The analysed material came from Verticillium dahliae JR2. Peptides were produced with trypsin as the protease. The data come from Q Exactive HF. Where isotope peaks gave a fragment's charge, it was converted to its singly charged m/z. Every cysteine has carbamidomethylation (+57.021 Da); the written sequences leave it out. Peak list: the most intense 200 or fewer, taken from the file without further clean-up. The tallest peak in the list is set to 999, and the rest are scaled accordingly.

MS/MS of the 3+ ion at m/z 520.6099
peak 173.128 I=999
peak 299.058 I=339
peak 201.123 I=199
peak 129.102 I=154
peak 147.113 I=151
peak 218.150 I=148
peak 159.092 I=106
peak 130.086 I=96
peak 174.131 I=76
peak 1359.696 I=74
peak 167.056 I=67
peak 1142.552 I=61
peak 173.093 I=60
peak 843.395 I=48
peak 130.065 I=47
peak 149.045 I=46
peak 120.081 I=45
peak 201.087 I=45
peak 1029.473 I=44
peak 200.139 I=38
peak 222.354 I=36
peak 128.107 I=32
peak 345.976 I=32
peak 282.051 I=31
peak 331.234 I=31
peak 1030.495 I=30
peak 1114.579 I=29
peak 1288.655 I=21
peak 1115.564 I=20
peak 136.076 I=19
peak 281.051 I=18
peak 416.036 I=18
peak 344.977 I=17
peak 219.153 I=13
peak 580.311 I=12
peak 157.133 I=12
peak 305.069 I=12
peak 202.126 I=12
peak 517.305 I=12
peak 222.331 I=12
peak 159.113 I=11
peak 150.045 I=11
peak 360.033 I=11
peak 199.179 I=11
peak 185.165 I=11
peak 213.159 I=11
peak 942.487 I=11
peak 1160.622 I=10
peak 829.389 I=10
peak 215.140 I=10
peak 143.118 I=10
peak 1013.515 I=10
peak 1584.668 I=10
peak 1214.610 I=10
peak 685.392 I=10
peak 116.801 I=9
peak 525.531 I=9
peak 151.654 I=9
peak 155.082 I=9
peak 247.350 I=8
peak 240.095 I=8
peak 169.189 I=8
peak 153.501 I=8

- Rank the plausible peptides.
  1. SLAESVDRGQWLAK, 99%

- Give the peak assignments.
  147.113 is y1, 218.150 is y2, 331.234 is y3, 517.305 is y4, 580.311 is y10++, 1288.655 is y11, 1359.696 is y12, 201.123 is b2, 129.102 is y1-H2O, 130.086 is y1-NH3, 200.139 is y2-H2O, 173.128 is a2, 173.093 is internal AE-CO, 201.087 is internal AE, 159.092 is imm. W, 174.131 is a2 isotope, 202.126 is b2 isotope, 219.153 is y2 isotope

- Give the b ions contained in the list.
  b2.

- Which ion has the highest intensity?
  m/z 173.128 is a2: the first 2 residues (SL), charge 1+, minus CO.

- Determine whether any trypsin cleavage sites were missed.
  Missed cleavage count: 1; located after R8.